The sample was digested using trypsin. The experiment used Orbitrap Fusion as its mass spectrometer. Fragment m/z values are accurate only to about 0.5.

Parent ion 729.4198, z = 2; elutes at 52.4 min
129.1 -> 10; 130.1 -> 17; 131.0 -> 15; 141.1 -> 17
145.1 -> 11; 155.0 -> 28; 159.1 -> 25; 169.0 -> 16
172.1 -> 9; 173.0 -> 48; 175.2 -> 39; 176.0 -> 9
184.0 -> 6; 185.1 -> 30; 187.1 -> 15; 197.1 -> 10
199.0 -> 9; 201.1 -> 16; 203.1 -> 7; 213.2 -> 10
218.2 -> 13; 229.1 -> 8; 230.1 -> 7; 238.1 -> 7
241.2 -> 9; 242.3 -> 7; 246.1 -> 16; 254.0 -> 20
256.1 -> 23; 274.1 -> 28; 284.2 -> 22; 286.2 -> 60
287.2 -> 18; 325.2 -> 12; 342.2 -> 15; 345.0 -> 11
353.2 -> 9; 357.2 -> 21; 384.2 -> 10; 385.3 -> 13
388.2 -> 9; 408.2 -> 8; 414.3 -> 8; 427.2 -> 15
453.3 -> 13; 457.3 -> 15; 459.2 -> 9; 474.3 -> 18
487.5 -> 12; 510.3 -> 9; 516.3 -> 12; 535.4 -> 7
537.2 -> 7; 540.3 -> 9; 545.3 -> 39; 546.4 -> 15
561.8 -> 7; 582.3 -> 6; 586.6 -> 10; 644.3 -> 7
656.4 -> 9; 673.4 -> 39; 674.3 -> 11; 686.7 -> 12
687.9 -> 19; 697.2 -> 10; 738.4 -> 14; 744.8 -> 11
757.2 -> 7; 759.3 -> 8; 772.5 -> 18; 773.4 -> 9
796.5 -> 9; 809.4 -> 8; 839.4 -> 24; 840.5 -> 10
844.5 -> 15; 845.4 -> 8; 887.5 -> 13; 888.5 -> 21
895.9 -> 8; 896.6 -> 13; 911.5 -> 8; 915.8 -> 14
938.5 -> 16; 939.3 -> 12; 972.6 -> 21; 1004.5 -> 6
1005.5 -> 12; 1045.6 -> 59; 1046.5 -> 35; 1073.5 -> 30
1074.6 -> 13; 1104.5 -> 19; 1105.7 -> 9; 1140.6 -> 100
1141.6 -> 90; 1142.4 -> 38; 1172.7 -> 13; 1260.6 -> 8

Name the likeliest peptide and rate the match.
TALVTGASAGLGAAVAK
Probability correct: 0.99

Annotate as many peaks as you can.
y1-H2O = 129.1; y1-NH3 = 130.1; a2 = 145.1; b2-H2O = 155.0; b2 = 173.0; y2-NH3 = 201.1; y2 = 218.2; b3 = 286.2; a4 = 357.2; b4 = 385.3; y4 = 388.2; y5 = 459.2; y6 = 516.3; y13²⁺ = 537.2; y9 = 757.2; b9 = 772.5; b9 iso1 = 773.4; y10 = 844.5; y10 iso1 = 845.4; y12 = 972.6; y13 = 1073.5; y13 iso1 = 1074.6; y14 = 1172.7

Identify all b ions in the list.
b2, b3, b4 and b9.